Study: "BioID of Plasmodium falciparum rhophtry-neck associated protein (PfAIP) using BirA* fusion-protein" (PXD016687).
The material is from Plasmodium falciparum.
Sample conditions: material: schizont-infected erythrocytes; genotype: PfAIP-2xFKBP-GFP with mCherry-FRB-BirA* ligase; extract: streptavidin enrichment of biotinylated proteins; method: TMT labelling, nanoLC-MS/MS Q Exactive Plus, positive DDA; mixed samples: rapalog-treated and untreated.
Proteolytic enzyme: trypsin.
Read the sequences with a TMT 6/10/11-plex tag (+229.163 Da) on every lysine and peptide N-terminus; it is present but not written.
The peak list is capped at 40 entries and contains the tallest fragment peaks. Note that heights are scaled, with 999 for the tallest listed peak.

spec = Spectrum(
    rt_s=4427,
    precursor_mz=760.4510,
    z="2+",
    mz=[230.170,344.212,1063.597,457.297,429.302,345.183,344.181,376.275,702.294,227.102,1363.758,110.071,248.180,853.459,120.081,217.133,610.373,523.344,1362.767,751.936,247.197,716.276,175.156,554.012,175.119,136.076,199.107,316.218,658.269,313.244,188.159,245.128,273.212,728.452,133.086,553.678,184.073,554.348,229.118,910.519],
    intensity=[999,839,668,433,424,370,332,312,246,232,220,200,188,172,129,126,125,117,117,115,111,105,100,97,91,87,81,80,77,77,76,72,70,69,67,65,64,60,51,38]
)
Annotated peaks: imm(F) at 120.08, intact tag at 230.17, a1 at 316.22, b1 at 344.21, y1 at 376.28, a2 at 429.30, b2 at 457.30, y2 at 523.34, b3 at 554.35, y3 at 610.37, precursor-NH3 2+ at 751.94, y5 at 853.46, b6 at 910.52, y7 at 1063.60
Shortlist:
* NIPINESFK (almost certain)
Modified residues: only the fixed ones
Chemical formula: C64[13C]8H116N14[15N]2O19
Theoretical neutral mass: 1518.8812 Da
Precursor error: +4.1 ppm
Explained intensity: 57%
Cleavages seen: 7 of 8
Organism: Plasmodium falciparum
Observed mass: 1518.887 Da
Stretches of unproven order: N5-E6